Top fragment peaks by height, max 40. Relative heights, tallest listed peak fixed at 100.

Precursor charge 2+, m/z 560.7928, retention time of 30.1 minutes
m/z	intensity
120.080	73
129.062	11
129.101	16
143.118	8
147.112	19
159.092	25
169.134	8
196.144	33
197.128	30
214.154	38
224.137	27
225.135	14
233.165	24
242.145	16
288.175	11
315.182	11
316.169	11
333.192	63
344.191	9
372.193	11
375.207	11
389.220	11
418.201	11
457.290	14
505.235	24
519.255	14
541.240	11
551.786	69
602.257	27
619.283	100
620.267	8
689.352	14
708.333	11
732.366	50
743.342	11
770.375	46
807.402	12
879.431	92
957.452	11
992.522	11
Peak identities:
y1: 147.112
y2: 333.192
y4: 505.235
y5: 619.283
y6: 732.366
y7: 879.431
y8: 992.522
b2: 242.145
b3: 389.220
y1-H2O: 129.101
y2-H2O: 315.182
y2-NH3: 316.169
y5-NH3: 602.257
b2-H2O: 224.137
b3-NH3: 372.193
b7-H2O: 770.375
b8-NH3: 957.452
a2: 214.154
p-H2O++: 551.786
imm. F: 120.080
imm. W: 159.092
Possible identities:
1. QLFINGDWK [confident, 99%]
Calculated monoisotopic mass: 1119.5713 Da
Mass error: -0.2 ppm
Intensity explained: 74%
Cleavages seen: 7 of 8
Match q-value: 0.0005
Protein: aminobutyraldehyde dehydrogenase (LOC101506136, A0A1S2YRM0)
Precursor neutral mass: 1119.571 Da

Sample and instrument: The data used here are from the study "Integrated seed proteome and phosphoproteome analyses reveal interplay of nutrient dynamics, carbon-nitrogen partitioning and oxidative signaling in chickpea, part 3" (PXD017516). The biological material was derived from Cicer arietinum. The sample: material: seed; extract: TiO2 phosphopeptide enrichment. Proteolysis: trypsin. The mass spectrometer was TripleTOF 6600.